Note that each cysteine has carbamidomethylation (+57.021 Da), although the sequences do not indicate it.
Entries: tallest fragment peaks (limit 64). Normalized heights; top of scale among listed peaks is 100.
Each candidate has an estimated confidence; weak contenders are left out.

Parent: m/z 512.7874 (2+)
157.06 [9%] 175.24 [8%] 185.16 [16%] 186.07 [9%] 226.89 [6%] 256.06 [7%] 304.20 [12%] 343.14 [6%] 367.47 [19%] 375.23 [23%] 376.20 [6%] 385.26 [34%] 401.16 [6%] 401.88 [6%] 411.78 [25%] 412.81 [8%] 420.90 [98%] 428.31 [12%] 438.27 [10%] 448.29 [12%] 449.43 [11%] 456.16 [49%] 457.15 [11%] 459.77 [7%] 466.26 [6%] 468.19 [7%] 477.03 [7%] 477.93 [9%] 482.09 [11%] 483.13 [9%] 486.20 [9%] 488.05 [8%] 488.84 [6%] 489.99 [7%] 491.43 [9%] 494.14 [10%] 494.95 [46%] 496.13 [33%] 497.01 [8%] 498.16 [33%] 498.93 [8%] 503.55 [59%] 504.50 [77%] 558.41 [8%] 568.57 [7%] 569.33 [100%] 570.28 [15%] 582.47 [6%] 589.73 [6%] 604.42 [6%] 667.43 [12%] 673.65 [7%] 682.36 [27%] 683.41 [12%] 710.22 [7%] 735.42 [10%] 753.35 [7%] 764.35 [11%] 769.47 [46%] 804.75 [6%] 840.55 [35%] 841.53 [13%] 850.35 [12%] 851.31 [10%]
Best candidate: ALASLGHAER, probability 0.99
Modified residues: none | Calculated mass: 1023.5461 Da | Mass error: +13.8 ppm | Share of listed intensity explained: 49% | Bond coverage: 7 of 9 | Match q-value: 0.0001 | Neutral mass: 1023.560 Da
Ions assigned:
y1	175.24
y2	304.20
y3	375.23
y5	569.33
y6	682.36
y7	769.47
y7 2+	385.26
y8	840.55
y8 2+	420.90
b2	185.16
b3	256.06
b4	343.14
b9	850.35
b5-H2O	438.27
a5	428.31
y1-H2O or a2	157.06
precursor-H2O 2+	503.55
y3 13C	376.20
y5 13C	570.28
y6 13C	683.41
y8 13C	841.53

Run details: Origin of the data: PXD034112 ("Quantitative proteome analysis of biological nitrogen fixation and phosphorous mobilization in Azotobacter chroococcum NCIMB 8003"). Sample conditions: organism: Azotobacter chroococcum; strain: NCIMB 8003; material: cells. The proteins were cleaved with trypsin. These are CID spectra acquired on Orbitrap Fusion. Low-resolution MS/MS; allow 0.5 m/z on fragment masses.